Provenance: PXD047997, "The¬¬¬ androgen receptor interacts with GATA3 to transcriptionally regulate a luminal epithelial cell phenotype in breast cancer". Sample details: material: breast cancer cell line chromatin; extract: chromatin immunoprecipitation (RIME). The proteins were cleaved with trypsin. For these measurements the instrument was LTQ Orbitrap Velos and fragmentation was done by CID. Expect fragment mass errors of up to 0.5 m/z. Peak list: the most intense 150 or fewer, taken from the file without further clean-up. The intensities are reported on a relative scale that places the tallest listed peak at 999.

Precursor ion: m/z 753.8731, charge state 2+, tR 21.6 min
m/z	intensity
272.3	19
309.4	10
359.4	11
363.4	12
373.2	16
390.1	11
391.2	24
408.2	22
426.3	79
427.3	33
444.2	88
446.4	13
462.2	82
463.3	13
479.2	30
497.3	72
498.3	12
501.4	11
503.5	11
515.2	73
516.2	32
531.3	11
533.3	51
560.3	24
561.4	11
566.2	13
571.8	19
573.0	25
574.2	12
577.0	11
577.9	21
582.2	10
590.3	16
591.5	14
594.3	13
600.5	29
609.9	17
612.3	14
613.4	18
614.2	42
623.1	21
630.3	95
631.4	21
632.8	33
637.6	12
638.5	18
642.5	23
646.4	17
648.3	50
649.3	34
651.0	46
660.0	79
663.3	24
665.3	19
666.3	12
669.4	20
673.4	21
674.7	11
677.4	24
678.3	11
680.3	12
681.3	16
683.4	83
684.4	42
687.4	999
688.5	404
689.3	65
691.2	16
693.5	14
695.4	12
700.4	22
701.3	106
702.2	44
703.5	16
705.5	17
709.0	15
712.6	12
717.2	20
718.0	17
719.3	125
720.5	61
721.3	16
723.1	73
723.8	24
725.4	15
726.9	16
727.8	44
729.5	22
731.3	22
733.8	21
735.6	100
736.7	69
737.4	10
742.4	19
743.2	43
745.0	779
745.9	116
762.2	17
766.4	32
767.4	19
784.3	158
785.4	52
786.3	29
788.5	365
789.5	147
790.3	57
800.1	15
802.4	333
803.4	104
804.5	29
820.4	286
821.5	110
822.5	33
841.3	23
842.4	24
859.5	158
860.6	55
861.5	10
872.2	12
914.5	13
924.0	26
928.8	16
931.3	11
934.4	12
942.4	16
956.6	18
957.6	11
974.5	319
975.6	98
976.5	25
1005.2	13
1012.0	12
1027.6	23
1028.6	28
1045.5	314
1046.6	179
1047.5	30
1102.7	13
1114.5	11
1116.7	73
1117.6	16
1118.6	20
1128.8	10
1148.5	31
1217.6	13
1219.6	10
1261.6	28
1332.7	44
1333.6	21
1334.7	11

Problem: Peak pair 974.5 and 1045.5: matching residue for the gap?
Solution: They sit 71.0 apart, and that matches alanine (A) (residue mass 71.0).

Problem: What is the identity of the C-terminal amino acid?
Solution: R, that is, arginine.

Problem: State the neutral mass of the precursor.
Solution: 1505.732 Da = 2 × (m/z − 1.00728).

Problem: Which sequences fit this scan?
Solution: STTTAADATPSGSLAR
Conf.: very strong

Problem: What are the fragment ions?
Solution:
391.2  b4
444.2  b5-H2O
462.2  b5
463.3  b5+i
533.3  b6
630.3  b7-H2O
631.4  b7-H2O+i
648.3  b7
687.4  y7
688.5  y7+i
701.3  b8-H2O
702.2  b8-H2O+i
719.3  b8
720.5  b8+i
745.0  precursor-H2O(2+)
788.5  y8
789.5  y8+i
802.4  b9-H2O
803.4  b9-H2O+i
820.4  b9
821.5  b9+i
859.5  y9
860.6  y9+i
974.5  y10
975.6  y10+i
1027.6  y11-H2O
1028.6  y11-NH3
1045.5  y11
1046.6  y11+i
1116.7  y12
1117.6  y12+i
1148.5  b13
1261.6  b14
1332.7  b15
1333.6  b15+i

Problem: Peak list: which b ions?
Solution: b4, b5, b6, b7, b8, b9, b13, b14 and b15.

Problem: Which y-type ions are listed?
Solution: y7, y8, y9, y10, y11 and y12.

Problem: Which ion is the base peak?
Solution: The identity of the m/z 687.4 peak is y7: the last 7 residues (PSGSLAR), charge 1+.

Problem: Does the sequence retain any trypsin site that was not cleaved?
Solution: Zero.